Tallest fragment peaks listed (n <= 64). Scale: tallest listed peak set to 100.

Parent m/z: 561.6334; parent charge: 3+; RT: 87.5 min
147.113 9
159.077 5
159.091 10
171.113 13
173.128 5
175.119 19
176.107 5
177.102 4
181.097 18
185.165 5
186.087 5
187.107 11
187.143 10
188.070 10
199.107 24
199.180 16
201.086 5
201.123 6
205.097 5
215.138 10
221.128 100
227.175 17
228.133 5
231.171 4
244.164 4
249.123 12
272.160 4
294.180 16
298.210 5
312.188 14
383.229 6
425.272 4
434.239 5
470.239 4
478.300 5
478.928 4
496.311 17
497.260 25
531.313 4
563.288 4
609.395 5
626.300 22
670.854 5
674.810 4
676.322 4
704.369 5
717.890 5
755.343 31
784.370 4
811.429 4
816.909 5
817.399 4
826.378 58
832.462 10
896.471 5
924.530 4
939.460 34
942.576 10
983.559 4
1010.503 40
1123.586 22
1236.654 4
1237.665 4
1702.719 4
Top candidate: TFPTILALAEEGQHR, 99%
Modified residues: none | Precursor error: -0.2 ppm | Share of listed intensity explained: 69% | Protein's organism: Rattus norvegicus | Observed mass: 1681.878 Da | Order not shown by the fragments: T1-F2, P3-I5, G12-H14
Identified fragments:
- 221.128: a2+
- 826.378: y7+
- 1010.503: y9+
- 939.460: y8+
- 755.343: y6+
- 497.260: y4+
- 199.107: internal-PT
- 626.300: y5+
- 1123.586: y10+
- 175.119: y1+
- 181.097: internal-PT-H2O
- 227.175: internal-IL
- 496.311: internal-PTILA
- 199.180: internal-IL-CO
- 171.113: internal-PT-CO
- 249.123: b2+
- 215.138: internal-TI
- 187.143: internal-TI-CO
- 186.087: internal-GQ
- 717.890: y13++
- 609.395: internal-PTILAL
- 201.086: internal-AE
- 298.210: internal-ILA
- 478.928: y13+++
- 470.239: y8++

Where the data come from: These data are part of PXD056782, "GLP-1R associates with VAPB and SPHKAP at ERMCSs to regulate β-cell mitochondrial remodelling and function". Organism: Rattus norvegicus. The protein sample was treated with trypsin for digestion. Data were collected with HCD fragmentation on Q Exactive.